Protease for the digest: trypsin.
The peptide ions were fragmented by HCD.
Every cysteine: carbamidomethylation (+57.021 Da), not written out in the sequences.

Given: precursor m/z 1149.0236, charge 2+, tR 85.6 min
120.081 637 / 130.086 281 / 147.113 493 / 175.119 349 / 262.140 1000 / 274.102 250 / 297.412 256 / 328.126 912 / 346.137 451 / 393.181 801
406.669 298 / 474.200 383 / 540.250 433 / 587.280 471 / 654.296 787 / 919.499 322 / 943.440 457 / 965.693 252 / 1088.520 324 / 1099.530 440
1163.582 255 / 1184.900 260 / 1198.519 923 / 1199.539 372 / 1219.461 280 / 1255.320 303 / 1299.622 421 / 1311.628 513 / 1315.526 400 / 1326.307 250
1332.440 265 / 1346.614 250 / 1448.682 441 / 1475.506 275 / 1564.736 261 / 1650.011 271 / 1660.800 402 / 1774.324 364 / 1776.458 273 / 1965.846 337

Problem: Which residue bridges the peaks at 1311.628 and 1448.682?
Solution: The distance between the peaks is 137.054, which fits the residue mass of histidine (H), 137.059.

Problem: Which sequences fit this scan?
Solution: (carb)-GSGTQLFDHIAECLANFMDK
Estimated probability: 99%

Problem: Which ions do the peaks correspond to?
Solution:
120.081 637 F immonium / 130.086 281 y1-NH3 / 147.113 493 y1 / 175.119 349 n/a / 262.140 1000 y2 / 274.102 250 n/a / 297.412 256 n/a / 328.126 912 b4-H2O / 346.137 451 b4 / 393.181 801 y3
406.669 298 n/a / 474.200 383 b5 / 540.250 433 y4 / 587.280 471 b6 / 654.296 787 y5 / 919.499 322 n/a / 943.440 457 n/a / 965.693 252 n/a / 1088.520 324 n/a / 1099.530 440 b10
1163.582 255 n/a / 1184.900 260 n/a / 1198.519 923 y10 / 1199.539 372 n/a / 1219.461 280 n/a / 1255.320 303 n/a / 1299.622 421 n/a / 1311.628 513 y11 / 1315.526 400 n/a / 1326.307 250 n/a
1332.440 265 n/a / 1346.614 250 n/a / 1448.682 441 y12 / 1475.506 275 n/a / 1564.736 261 n/a / 1650.011 271 n/a / 1660.800 402 n/a / 1774.324 364 n/a / 1776.458 273 n/a / 1965.846 337 n/a

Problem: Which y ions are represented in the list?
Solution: y1, y2, y3, y4, y5, y10, y11 and y12.

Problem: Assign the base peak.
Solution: You are looking at y2 at m/z 262.140, which corresponds to the last 2 residues (DK), charge 1+.

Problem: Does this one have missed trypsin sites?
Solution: Zero.